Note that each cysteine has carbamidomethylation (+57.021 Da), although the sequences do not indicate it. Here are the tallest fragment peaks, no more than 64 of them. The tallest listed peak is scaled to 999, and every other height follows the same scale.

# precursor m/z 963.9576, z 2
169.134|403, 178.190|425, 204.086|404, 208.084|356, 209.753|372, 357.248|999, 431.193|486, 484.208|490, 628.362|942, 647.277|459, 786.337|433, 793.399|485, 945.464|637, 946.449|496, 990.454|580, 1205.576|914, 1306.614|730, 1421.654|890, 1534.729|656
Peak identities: 357.248: y3 | 628.362: y6 | 990.454: y9 | 1205.576: y11 | 1306.614: y12 | 1421.654: y13 | 1534.729: y14
Candidate: ASSFLDTSKDCSPSSPLK (confidence 90%)
PTMs: only the fixed ones | Formula: C81H131N21O31S | Theoretical neutral mass: 1925.9041 Da | Mass error: -1.8 ppm | Backbone bonds with an ion: 7 of 17 | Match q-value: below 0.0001 | Protein: DmX-like protein 1 (DMXL1, Q9Y485) | Location: 1894-1911 | Precursor neutral mass: 1925.901 Da

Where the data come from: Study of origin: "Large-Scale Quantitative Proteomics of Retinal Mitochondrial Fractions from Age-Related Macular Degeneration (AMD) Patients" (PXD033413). Taxonomy: Homo sapiens. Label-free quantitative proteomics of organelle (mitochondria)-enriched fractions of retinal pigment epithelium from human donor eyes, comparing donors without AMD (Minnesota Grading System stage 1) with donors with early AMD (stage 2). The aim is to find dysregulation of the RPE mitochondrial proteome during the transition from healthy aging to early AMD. Sample details: material: retinal pigment epithelium, organelle-enriched fraction; clinical group: early AMD (Minnesota Grading System stage 2). Enzyme: trypsin. MS used: Orbitrap Fusion Lumos.